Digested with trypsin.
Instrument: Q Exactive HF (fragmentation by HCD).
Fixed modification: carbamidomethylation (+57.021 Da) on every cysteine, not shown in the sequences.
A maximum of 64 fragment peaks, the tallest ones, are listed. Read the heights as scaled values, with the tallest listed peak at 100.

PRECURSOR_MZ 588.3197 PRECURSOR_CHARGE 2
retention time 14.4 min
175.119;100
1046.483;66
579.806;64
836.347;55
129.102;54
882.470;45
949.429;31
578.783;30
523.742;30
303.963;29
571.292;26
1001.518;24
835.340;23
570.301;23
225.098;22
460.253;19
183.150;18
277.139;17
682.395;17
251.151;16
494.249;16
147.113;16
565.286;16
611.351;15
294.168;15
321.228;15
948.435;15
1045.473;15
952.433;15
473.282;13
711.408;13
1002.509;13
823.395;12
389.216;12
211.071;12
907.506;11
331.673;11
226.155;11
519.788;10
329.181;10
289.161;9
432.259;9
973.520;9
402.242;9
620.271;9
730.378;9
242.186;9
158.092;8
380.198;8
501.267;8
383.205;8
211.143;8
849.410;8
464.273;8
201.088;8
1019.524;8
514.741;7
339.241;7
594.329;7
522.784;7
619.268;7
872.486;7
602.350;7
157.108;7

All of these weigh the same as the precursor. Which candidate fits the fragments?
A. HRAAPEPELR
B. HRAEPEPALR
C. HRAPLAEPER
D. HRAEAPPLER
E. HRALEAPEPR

Final answer: D, HRAEAPPLER.

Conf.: near certain
Annotated peaks: {"157.108": "y1-H2O+", "158.092": "y1-NH3+", "175.119": "y1+", "277.139": "b2-NH3+", "294.168": "b2+", "331.673": "b6++", "380.198": "b7++", "494.249": "b4+", "501.267": "b9++", "519.788": "y9++", "565.286": "b5+", "579.806": "prec-NH3++", "594.329": "y5-NH3+", "611.351": "y5+", "682.395": "y6+", "872.486": "b8+", "882.470": "y8+", "973.520": "a9+", "1001.518": "b9+"}
Likely interfering peptide: KPITDDDVDR [z=2] - b2+ 226.155, b3+ 339.241, y3+ 389.216, y5+ 619.268, y7+ 835.340, y8+ 948.435